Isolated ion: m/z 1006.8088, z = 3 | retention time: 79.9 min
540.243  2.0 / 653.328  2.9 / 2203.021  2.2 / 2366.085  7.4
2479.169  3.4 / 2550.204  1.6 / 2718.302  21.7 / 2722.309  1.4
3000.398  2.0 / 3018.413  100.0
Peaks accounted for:
540.243: b7
653.328: b8
2203.021: y19
2366.085: y20
2479.169: y21
2550.204: y22
2718.302: y24
3018.413: p
Potential peptides:
- GGGEPAAIYFDNSQTGWYLGMDKDGQLK: low

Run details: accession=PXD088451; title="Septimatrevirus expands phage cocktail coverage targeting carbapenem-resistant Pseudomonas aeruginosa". The enzyme used for digestion was trypsin. Spectra from timsTOF HT.